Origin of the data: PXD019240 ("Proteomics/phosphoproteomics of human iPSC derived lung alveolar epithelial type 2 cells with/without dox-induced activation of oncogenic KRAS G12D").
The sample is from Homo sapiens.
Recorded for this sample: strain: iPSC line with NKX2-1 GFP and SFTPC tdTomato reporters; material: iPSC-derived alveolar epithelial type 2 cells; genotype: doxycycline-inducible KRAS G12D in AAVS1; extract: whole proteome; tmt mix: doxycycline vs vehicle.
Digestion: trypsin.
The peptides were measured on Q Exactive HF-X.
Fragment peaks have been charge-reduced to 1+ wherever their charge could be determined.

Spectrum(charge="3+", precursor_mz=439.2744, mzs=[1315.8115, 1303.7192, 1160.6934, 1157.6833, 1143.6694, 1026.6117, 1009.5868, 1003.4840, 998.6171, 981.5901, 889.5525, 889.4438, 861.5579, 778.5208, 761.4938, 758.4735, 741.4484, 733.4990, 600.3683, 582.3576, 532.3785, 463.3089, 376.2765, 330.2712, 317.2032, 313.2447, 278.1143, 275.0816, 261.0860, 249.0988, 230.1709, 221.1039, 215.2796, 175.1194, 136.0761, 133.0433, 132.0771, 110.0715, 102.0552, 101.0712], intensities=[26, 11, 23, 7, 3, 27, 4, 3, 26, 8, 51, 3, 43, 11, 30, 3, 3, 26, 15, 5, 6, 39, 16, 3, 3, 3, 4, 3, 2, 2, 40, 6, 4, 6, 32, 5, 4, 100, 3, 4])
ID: [+42.0106]-ASK[+229.1629]PEK[+229.1629]R [0.75]; alternatively none of these [0.25]
Ion assignments: 102.0552 is Imm-E, 175.1194 is y1, 230.1709 is intact tag, 532.3785 is y2, 741.4484 is y4-17, 758.4735 is y4, 1315.8115 is prec